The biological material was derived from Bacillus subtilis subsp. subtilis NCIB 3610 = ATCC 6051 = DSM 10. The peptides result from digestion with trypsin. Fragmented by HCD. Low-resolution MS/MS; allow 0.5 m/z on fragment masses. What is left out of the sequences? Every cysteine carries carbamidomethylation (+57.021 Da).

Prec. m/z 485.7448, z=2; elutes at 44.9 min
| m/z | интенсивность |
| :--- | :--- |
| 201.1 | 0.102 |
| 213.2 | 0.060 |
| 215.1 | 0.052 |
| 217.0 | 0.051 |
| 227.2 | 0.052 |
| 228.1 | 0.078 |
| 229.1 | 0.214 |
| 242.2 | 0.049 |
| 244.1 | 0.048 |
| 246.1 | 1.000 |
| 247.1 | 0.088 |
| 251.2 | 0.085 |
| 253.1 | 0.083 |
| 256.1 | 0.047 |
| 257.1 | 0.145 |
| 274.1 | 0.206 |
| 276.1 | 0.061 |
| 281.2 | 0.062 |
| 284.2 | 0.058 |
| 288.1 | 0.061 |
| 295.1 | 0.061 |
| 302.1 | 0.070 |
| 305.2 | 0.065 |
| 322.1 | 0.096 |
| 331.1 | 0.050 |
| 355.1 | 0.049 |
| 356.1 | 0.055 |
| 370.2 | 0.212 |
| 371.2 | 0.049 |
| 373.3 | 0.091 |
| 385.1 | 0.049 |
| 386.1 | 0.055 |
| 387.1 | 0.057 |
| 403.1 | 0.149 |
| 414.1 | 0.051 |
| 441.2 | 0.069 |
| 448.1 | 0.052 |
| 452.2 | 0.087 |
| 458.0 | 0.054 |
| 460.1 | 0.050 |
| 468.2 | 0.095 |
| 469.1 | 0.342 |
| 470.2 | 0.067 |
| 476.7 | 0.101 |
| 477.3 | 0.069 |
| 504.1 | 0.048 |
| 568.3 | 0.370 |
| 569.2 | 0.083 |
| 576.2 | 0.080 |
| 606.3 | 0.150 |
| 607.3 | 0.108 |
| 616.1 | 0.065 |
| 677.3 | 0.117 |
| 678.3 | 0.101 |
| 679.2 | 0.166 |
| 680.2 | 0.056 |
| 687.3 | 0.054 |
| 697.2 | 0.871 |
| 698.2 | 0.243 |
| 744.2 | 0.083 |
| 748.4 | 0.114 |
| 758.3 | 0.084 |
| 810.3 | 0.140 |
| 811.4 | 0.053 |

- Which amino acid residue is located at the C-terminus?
  Arginine (R)

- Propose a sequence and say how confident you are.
  CLEVFFR 0.99

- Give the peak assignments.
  {"a2": 246.1, "y5": 697.2, "y4": 568.3, "y3": 469.1, "y5 M+1": 698.2, "b2": 274.1, "b3": 403.1, "y6": 810.3, "prec-H2O^2+": 476.7, "y2": 322.1, "y3-NH3": 452.2, "y4 M+1": 569.2, "y3 M+1": 470.2, "y2-NH3": 305.2, "y6 M+1": 811.4, "b3-H2O": 385.1, "b2-H2O": 256.1}